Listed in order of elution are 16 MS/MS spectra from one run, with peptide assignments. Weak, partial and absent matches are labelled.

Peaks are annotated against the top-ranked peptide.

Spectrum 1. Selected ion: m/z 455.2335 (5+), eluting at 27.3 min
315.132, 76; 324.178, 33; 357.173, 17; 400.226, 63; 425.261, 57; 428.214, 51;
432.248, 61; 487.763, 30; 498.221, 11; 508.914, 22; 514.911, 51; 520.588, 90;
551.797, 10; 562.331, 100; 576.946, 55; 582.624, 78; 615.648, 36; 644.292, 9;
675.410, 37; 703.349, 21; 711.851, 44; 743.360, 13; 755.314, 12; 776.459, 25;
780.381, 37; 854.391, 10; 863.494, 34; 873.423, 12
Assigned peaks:
| m/z | ion |
|---|---|
| 425.261 | y3 |
| 562.331 | y4 |
| 675.410 | y5 |
| 776.459 | y6 |
| 863.494 | y7 |
| 432.248 | y7^2 |
| 711.851 | y11^2 |
| 780.381 | y12^2 |
| 520.588 | y12^3 |
| 873.423 | y14^2 |
| 582.624 | y14^3 |
| 615.648 | y15^3 |
| 315.132 | b4 |
| 428.214 | b5 |
| 487.763 | y8-NH3^2 |
| 551.797 | y9-NH3^2 |
| 703.349 | y11-NH3^2 |
Interpretation: AGADIVSVHC[Carbamidomethyl]E[Methyl]QQSTIHLHR (85%) or another sequence or form (15%)
Calculated monoisotopic mass: 2271.1178 Da; Precursor error: +5.8 ppm; Observed mass: 2271.131 Da

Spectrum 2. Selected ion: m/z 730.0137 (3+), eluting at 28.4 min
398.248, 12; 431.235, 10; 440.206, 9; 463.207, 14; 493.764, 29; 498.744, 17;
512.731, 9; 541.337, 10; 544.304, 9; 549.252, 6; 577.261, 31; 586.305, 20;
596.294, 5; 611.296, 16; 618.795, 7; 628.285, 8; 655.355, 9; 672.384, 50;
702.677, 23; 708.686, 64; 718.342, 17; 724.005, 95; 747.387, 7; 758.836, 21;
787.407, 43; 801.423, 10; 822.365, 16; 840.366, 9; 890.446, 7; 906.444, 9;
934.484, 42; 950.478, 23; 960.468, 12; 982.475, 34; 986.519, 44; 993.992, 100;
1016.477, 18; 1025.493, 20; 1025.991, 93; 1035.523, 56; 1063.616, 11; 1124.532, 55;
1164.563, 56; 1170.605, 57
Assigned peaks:
| m/z | ion |
|---|---|
| 431.235 | y3 |
| 672.384 | y5 |
| 787.407 | y6 |
| 934.484 | y7 |
| 1035.523 | y8 |
| 1164.563 | y9 |
| 982.475 | y17^2 |
| 1025.991 | y18^2 |
| 463.207 | b9^2 |
| 512.731 | b10^2 |
| 577.261 | b11^2 |
| 758.836 | b14^2 |
| 655.355 | y5-NH3 |
| 950.478 | y17-CH4SO^2 |
| 993.992 | y18-CH4SO^2 |
| 960.468 | b10-CH4SO |
| 708.686 | precursor-CH4SO^3 |
| 724.005 | precursor-H2O^3 |
Interpretation: HSGRPGGM[Oxidation]T[Formyl]VETFDQLQQR (45%) or HSGRP[Oxidation]GGMT[Formyl]VETFDQLQQR (30%) or HS[Formyl]GRPGGM[Oxidation]TVETFDQLQQR (5%) or another sequence or form (20%)
The site of the modification is ambiguous.
Observed mass: 2187.019 Da

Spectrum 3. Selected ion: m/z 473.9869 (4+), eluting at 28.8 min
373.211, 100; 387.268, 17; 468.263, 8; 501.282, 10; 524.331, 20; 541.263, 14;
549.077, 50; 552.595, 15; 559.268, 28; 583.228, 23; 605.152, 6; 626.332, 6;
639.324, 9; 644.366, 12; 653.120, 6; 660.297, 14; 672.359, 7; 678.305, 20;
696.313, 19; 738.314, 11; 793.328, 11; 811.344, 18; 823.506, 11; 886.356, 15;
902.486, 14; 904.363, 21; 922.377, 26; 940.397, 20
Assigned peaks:
| m/z | ion |
|---|---|
| 373.211 | y3 |
| 583.228 | y5 |
| 696.313 | y6 |
| 811.344 | y7 |
| 940.397 | y8 |
| 678.305 | y6-H2O |
| 793.328 | y7-H2O |
| 922.377 | y8-H2O |
| 468.263 | b9-H2O^2 |
Interpretation: LTNKPNATIEDLGEPEK plus an aluminium ion in place of three protons (+23.958 Da), site not determined (40%) or another sequence or form (60%)
Observed mass: 1891.918 Da

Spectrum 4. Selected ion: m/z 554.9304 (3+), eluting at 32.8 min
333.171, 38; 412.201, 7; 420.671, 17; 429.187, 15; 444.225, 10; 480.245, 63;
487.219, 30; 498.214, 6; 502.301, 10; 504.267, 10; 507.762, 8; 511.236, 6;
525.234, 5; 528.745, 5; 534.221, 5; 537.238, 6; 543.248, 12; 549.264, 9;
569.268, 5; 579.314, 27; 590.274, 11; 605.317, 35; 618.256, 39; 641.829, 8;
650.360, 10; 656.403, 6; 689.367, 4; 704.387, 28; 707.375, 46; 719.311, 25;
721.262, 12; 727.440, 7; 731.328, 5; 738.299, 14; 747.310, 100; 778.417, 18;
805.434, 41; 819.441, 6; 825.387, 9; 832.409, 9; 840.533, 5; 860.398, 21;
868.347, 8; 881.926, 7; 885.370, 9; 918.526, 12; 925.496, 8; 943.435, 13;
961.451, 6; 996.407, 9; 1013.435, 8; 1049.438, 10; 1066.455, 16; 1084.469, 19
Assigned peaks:
| m/z | ion |
|---|---|
| 333.171 | y3 |
| 480.245 | y4 |
| 579.314 | y5 |
| 650.360 | y6 |
| 707.375 | y7 |
| 778.417 | y8 |
| 738.299 | b6 |
| 885.370 | b7 |
| 1013.435 | b9 |
| 1084.469 | b10 |
| 689.367 | y7-H2O |
| 569.268 | y11-NH3^2 |
| 721.262 | b6-NH3 |
| 868.347 | b7-NH3 |
| 996.407 | b9-NH3 |
| 498.214 | b9-H2O^2 |
| 1066.455 | b10-H2O |
| 534.221 | b10-NH3^2 |
Interpretation: KLENNDFAGAVFEGK + an aluminium ion in place of three protons (+23.958 Da) (site open) (90%)
Observed mass: 1661.769 Da

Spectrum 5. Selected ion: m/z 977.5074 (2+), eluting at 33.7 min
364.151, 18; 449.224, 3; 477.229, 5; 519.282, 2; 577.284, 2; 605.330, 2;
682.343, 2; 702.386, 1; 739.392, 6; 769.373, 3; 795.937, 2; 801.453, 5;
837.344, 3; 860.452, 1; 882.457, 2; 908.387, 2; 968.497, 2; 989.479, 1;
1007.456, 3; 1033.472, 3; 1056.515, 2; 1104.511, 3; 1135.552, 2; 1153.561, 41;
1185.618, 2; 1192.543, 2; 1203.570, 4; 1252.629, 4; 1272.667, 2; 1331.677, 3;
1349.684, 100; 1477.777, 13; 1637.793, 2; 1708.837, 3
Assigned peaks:
| m/z | ion |
|---|---|
| 519.282 | y5 |
| 682.343 | y6 |
| 769.373 | y7 |
| 882.457 | y8 |
| 1056.515 | y9 |
| 1153.561 | y10 |
| 577.284 | y10^2 |
| 1252.629 | y11 |
| 1349.684 | y12 |
| 1477.777 | y13 |
| 739.392 | y13^2 |
| 795.937 | y14^2 |
| 860.452 | y15^2 |
| 364.151 | b3 |
| 477.229 | b4 |
| 605.330 | b5 |
| 702.386 | b6 |
| 801.453 | b7 |
| 1185.618 | b10 |
| 1272.667 | b11 |
| 1637.793 | b14 |
| 1708.837 | b15 |
| 1135.552 | y10-H2O |
| 1331.677 | y12-H2O |
| 968.497 | precursor-H2O^2 |
Interpretation: YAELKPVPC[Propionamide]LSYSDAVK (90%)
Calculated monoisotopic mass: 1952.9918 Da; Precursor error: +4.3 ppm; Observed mass: 1953.000 Da

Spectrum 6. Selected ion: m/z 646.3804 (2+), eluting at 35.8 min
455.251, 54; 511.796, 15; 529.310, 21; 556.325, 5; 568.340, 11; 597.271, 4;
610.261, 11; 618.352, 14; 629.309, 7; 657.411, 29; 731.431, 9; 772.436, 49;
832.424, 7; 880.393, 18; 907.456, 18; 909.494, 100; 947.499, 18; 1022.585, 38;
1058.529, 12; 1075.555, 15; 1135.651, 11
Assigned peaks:
| m/z | ion |
|---|---|
| 657.411 | y6 |
| 772.436 | y7 |
| 909.494 | y8 |
| 455.251 | y8^2 |
| 1022.585 | y9 |
| 511.796 | y9^2 |
| 1135.651 | y10 |
| 568.340 | y10^2 |
Interpretation: GVLIHDQGIALR (90%)
Calculated monoisotopic mass: 1290.7408 Da; Precursor error: +4.2 ppm; Observed mass: 1290.746 Da

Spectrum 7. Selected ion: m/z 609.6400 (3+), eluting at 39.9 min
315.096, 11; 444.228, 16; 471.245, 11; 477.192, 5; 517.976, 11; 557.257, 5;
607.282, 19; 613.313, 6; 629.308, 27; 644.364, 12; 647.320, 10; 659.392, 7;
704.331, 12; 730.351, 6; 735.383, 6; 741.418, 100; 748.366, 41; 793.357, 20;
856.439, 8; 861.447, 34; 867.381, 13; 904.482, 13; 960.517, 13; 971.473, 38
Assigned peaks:
| m/z | ion |
|---|---|
| 647.320 | y5 |
| 748.366 | y6 |
| 861.447 | y7 |
| 960.517 | y8 |
| 557.257 | b5 |
| 704.331 | b6 |
| 867.381 | b7 |
| 629.308 | y5-H2O |
| 730.351 | y6-H2O |
Interpretation: AQVEEFYVITW[Oxidation]NSPK (30%) or AQVEEFYVITWNSP[Oxidation]K (10%) or another sequence or form (60%)
The site of the modification is ambiguous.
Observed mass: 1825.898 Da

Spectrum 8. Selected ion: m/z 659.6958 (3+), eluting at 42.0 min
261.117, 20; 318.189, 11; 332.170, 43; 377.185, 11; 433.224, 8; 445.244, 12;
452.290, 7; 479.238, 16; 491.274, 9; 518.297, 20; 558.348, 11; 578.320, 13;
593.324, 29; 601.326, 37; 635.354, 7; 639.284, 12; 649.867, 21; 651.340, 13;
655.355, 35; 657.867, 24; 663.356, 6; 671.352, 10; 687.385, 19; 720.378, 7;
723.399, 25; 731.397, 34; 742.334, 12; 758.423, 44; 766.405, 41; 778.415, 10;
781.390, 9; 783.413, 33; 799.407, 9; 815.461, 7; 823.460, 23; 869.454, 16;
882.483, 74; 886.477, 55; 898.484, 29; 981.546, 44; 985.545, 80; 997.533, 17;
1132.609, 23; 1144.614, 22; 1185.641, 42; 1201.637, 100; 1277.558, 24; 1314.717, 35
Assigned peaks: no ion series assigned
Interpretation: no reliable match
Observed mass: 1976.066 Da

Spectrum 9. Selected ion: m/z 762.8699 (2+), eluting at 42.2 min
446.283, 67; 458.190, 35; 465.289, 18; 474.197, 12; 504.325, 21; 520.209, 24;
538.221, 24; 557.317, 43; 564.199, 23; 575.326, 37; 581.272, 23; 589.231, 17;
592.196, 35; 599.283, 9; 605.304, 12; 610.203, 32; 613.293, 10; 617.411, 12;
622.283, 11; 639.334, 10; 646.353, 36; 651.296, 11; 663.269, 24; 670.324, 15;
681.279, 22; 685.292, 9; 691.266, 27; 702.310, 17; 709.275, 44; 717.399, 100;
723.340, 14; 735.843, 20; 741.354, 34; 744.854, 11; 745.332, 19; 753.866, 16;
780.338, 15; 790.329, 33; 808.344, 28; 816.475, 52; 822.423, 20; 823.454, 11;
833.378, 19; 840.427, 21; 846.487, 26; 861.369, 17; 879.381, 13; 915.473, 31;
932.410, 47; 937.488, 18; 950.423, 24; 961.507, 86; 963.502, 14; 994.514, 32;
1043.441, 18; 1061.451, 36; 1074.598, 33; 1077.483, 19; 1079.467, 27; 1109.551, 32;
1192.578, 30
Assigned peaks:
| m/z | ion |
|---|---|
| 446.283 | y3 |
| 575.326 | y4 |
| 646.353 | y5 |
| 717.399 | y6 |
| 816.475 | y7 |
| 610.203 | b6 |
| 709.275 | b7 |
| 808.344 | b8 |
| 879.381 | b9 |
| 950.423 | b10 |
| 1079.467 | b11 |
| 557.317 | y4-H2O |
| 592.196 | b6-H2O |
| 691.266 | b7-H2O |
| 790.329 | b8-H2O |
| 861.369 | b9-H2O |
| 932.410 | b10-H2O |
| 1061.451 | b11-H2O |
| 681.279 | a7 |
| 753.866 | precursor-H2O^2 |
Interpretation: DALGNDVVAAEWLK plus an aluminium ion in place of three protons (+23.958 Da), site not determined (40%) or another sequence or form (60%)
Observed mass: 1523.725 Da

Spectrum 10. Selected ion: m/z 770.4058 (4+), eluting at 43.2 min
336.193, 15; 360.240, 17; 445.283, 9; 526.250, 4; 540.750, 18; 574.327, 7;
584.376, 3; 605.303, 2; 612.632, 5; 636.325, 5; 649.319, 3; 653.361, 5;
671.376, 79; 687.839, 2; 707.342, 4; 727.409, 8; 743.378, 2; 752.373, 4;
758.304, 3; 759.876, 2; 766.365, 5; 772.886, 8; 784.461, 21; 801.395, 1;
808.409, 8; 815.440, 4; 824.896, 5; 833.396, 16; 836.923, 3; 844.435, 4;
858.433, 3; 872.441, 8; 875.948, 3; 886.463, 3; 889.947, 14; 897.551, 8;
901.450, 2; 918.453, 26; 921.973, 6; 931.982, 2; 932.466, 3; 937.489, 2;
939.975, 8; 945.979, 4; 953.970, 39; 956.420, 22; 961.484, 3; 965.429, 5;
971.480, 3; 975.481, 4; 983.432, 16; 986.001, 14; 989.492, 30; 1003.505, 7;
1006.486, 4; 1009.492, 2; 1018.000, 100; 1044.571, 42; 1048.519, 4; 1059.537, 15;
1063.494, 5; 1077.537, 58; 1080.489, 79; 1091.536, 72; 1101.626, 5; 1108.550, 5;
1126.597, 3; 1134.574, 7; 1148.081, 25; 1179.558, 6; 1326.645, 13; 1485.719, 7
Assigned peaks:
| m/z | ion |
|---|---|
| 445.283 | y4 |
| 574.327 | y5 |
| 671.376 | y6 |
| 336.193 | y6^2 |
| 784.461 | y7 |
| 897.551 | y8 |
| 1101.626 | y10 |
| 752.373 | b6 |
| 759.876 | b12^2 |
| 833.396 | b13^2 |
| 889.947 | b14^2 |
| 918.453 | b15^2 |
| 612.632 | b15^3 |
| 953.970 | b16^2 |
| 636.325 | b16^3 |
| 989.492 | b17^2 |
| 1018.000 | b18^2 |
| 1091.536 | b19^2 |
| 1148.081 | b20^2 |
| 653.361 | y6-H2O |
| 824.896 | b13-NH3^2 |
| 1009.492 | b18-NH3^2 |
Interpretation: YQAFELIHARW[Dioxidation]AM[Oxidation]LGAAGFIIPEALNK (80%) or another sequence or form (20%)
Observed mass: 3077.594 Da

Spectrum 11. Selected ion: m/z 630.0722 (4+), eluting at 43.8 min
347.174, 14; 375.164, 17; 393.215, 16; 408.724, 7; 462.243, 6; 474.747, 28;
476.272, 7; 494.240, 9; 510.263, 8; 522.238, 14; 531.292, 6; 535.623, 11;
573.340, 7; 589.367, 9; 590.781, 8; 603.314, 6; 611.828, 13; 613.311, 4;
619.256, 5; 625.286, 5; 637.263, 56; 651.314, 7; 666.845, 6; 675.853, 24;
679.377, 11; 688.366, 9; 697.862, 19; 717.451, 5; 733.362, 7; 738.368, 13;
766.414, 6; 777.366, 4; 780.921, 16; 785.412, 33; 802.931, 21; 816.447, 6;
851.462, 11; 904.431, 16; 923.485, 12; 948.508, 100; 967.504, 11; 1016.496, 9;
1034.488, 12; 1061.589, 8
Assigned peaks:
| m/z | ion |
|---|---|
| 476.272 | y4 |
| 717.451 | y6 |
| 967.504 | y8 |
| 697.862 | y13^2 |
| 802.931 | y15^2 |
| 535.623 | y15^3 |
| 651.314 | b6 |
Interpretation: IYPGGYFDPLGLAADPEKLDTLK, carrying an aluminium ion in place of three protons (+23.958 Da) at an undetermined site (40%) or another sequence or form (60%)
Observed mass: 2516.260 Da

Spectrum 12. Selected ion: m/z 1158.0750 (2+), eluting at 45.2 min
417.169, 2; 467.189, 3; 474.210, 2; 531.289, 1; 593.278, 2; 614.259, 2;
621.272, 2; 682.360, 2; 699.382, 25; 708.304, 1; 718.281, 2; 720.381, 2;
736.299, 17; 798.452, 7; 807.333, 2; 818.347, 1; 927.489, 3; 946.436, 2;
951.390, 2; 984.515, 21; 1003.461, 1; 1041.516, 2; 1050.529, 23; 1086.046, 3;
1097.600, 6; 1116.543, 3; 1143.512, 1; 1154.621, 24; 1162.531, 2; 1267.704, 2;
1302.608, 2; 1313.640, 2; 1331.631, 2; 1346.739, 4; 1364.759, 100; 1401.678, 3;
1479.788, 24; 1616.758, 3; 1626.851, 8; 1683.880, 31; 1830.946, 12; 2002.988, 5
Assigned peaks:
| m/z | ion |
|---|---|
| 531.289 | y4 |
| 699.382 | y6 |
| 798.452 | y7 |
| 927.489 | y8 |
| 984.515 | y9 |
| 1097.600 | y10 |
| 1154.621 | y11 |
| 1267.704 | y12 |
| 1364.759 | y13 |
| 1479.788 | y14 |
| 1626.851 | y15 |
| 1683.880 | y16 |
| 1830.946 | y17 |
| 2002.988 | y19 |
| 1050.529 | y20^2 |
| 1086.046 | y21^2 |
| 951.390 | b10 |
| 1331.631 | b14 |
| 1616.758 | b17 |
| 682.360 | y6-NH3 |
| 1346.739 | y13-H2O |
| 1041.516 | y20-H2O^2 |
| 467.189 | b6-H2O |
| 614.259 | b7-H2O |
| 818.347 | b9-H2O |
| 1143.512 | b12-H2O |
| 621.272 | internal PGDFGF |
Interpretation: GSAPGDFGFDPLGLGEVPANLER (99%)
Calculated monoisotopic mass: 2314.1230 Da; Precursor error: +5.4 ppm; Observed mass: 2314.135 Da

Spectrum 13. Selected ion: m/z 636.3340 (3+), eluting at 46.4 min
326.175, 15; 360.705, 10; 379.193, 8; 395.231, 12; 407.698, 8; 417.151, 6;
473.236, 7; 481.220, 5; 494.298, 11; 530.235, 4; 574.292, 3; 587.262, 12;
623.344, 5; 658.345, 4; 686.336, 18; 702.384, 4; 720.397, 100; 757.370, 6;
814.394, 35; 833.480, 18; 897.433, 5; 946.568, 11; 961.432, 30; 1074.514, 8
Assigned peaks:
| m/z | ion |
|---|---|
| 395.231 | y3 |
| 494.298 | y4 |
| 623.344 | y5 |
| 720.397 | y6 |
| 360.705 | y6^2 |
| 833.480 | y7 |
| 946.568 | y8 |
| 587.262 | b5 |
| 686.336 | b6 |
| 757.370 | b7 |
| 814.394 | b8 |
| 961.432 | b9 |
| 1074.514 | b10 |
| 702.384 | y6-H2O |
| 897.433 | b9-CH4SO |
| 658.345 | a6 |
| 574.292 | internal PEVFT |
Interpretation: [Formyl]-WAMLGVAGM[Oxidation]LLPEVFTK (85%) or another sequence or form (15%)
Calculated monoisotopic mass: 1905.9733 Da; Precursor error: +3.6 ppm; Observed mass: 1905.980 Da

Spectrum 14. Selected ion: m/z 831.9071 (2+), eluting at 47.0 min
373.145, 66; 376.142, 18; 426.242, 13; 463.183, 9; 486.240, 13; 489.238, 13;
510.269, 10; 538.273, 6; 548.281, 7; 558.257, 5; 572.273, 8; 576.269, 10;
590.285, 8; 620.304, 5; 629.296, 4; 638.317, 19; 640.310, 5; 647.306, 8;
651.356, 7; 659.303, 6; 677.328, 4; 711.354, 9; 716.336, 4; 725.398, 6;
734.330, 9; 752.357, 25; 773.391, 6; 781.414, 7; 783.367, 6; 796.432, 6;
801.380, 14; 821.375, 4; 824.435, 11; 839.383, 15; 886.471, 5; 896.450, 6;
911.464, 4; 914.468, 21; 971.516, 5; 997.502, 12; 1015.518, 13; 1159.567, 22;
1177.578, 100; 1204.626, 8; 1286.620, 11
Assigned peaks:
| m/z | ion |
|---|---|
| 752.357 | y7 |
| 839.383 | y8 |
| 1177.578 | y12 |
| 373.145 | b3 |
| 486.240 | b4 |
| 640.310 | b6 |
| 824.435 | b8 |
| 911.464 | b9 |
| 1286.620 | b12 |
| 734.330 | y7-H2O |
| 821.375 | y8-H2O |
| 1159.567 | y12-H2O |
| 463.183 | internal SPDY |
| 489.238 | internal PDYL |
| 590.285 | internal PDYLT |
| 647.306 | internal PDYLTG |
Interpretation: GEWLPGLASPDYLTGS (90%)
Calculated monoisotopic mass: 1661.7937 Da; Precursor error: +3.6 ppm; Observed mass: 1661.800 Da

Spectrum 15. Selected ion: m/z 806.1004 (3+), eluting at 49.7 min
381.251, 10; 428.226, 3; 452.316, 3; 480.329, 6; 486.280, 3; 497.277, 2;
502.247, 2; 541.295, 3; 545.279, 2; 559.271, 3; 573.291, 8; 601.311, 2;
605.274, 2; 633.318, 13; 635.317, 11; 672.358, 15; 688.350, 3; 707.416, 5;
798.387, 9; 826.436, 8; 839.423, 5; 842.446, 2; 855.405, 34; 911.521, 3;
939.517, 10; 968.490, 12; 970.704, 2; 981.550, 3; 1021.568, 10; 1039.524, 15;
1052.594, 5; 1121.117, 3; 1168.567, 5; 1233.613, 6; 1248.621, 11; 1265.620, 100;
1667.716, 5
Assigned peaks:
| m/z | ion |
|---|---|
| 635.317 | y5 |
| 798.387 | y6 |
| 855.405 | y7 |
| 968.490 | y8 |
| 1039.524 | y9 |
| 1168.567 | y10 |
| 1265.620 | y11 |
| 633.318 | y11^2 |
| 502.247 | b4 |
| 573.291 | b5 |
| 672.358 | b6 |
| 826.436 | b8 |
| 939.517 | b9 |
| 1052.594 | b10 |
| 911.521 | a9 |
| 381.251 | internal LAVP |
Interpretation: WAMLAVPGILVPEALGYGNW[Dioxidation]VK (85%) or another sequence or form (15%)
Calculated monoisotopic mass: 2415.2661 Da; Precursor error: +5.5 ppm; Observed mass: 2415.279 Da

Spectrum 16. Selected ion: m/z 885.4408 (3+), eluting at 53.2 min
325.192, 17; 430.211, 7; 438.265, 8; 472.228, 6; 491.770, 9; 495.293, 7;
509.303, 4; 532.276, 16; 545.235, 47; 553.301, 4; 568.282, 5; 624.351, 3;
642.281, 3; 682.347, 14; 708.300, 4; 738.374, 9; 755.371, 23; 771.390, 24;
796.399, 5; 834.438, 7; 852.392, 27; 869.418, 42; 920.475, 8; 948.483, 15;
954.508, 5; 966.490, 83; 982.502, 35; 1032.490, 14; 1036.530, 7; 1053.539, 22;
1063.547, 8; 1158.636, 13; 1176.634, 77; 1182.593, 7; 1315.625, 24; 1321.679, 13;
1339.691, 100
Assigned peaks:
| m/z | ion |
|---|---|
| 771.390 | y7 |
| 1315.625 | y13 |
| 495.293 | b6 |
| 738.374 | b9 |
| 966.490 | b11 |
| 1063.547 | b12 |
| 1176.634 | b13 |
| 1339.691 | b14 |
| 948.483 | b11-H2O |
| 1321.679 | b14-H2O |
| 430.211 | internal PGGAF |
| 545.235 | internal PGGAFD |
Interpretation: IGGGPLGEGLDPLYPGGAFDPLNLAED (90%)
Calculated monoisotopic mass: 2653.2912 Da; Precursor error: +3.5 ppm; Observed mass: 2653.301 Da

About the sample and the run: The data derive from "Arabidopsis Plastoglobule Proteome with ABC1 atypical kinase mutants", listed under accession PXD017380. Sample from Arabidopsis thaliana. The sample: strain: Col-0; time: 2.5 weeks growth; medium: soil, 16 hour photoperiod. Digestion protease: trypsin. Spectrometer: Q Exactive.